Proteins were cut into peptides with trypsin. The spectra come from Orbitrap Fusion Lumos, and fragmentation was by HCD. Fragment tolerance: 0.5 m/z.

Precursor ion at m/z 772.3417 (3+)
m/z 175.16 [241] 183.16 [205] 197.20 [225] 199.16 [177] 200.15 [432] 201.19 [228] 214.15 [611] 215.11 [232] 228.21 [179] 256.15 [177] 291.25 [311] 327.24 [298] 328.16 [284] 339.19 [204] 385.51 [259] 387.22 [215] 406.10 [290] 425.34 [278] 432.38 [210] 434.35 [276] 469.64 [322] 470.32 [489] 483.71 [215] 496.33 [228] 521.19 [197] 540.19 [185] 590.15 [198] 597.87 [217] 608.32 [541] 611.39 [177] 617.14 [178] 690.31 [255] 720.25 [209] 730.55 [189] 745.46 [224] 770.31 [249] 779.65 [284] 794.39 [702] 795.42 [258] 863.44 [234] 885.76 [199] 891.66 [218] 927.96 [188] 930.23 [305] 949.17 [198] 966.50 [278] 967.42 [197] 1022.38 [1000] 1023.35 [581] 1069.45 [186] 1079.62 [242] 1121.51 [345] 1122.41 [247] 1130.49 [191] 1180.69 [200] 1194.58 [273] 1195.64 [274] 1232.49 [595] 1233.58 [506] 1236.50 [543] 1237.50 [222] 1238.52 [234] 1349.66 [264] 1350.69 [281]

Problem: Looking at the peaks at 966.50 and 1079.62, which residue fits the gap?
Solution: Between the peaks lies a gap of 113.12, matching leucine or isoleucine (L/I), for which the residue mass is 113.08.

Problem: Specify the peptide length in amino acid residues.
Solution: The peptide has 20 residues.

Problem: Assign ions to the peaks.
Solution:
y8 1022.38
y7 794.39
y8 13C 1023.35
y10 1236.50
y6 608.32
b2 200.15
y9 1121.51
y3 291.25
y4 406.10
y11 13C 1350.69
b9 966.50
b8++ 434.35
b11 1194.58
y11 1349.66
y7 13C 795.42
b7 770.31
y9 13C 1122.41
b10 1079.62
y10 13C 1237.50
b11++ 597.87
b9++ 483.71
b2-NH3 183.16
b9 13C 967.42
y5 521.19
b10++ 540.19

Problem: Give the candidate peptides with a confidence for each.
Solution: AQQM[Oxidation]HTGPVLDVC[Nethylmaleimide]WSDDGSK
Estimated probability: 0.99
Competing matches: none found

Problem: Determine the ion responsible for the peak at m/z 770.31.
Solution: At m/z 770.31: b7, corresponding to the first 7 residues (AQQMHTG), charge 1+.

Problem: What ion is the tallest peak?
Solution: The peak at m/z 1022.38 is y8: the last 8 residues (CWSDDGSK), charge 1+.

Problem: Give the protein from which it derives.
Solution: mRNA export factor RAE1 (RAE1, P78406, Homo sapiens), residues 81 to 100 (not unique: other genes encoding it, 2).

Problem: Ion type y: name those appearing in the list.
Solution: y3, y4, y5, y6, y7, y8, y9, y10 and y11.